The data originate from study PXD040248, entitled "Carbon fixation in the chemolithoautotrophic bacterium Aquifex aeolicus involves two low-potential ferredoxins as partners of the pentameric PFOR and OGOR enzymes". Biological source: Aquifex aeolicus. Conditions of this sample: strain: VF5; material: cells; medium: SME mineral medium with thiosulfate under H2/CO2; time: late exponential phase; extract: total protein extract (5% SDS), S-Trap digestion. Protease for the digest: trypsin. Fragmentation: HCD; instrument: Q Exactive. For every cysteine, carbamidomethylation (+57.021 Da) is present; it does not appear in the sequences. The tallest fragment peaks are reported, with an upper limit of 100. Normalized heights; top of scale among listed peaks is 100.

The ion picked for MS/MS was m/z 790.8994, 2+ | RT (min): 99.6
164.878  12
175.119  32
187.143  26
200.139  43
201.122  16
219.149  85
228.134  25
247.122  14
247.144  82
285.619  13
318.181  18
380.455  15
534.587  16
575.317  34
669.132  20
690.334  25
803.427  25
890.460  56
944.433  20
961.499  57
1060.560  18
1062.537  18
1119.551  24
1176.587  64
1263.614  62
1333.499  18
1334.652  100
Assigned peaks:
175.119  y1
201.122  SL internal
219.149  a2
247.144  b2
318.181  b3
575.317  y5
690.334  y6
803.427  y7
890.460  y8
961.499  y9
1062.537  y10
1119.551  y11
1176.587  y12
1263.614  y13
1334.652  y14
Sequence: FVASGGTASLDSAIER
How sure: confident
Modified residues: none
Molecular formula: C67H109N19O25
Monoisotopic mass: 1579.7842 Da
Precursor mass error: +0.0 ppm
Source protein: Ferredoxin oxidoreductase gamma subunit (forG1, O67256)
Location: 180-195
Species: Aquifex aeolicus
Neutral mass: 1579.784 Da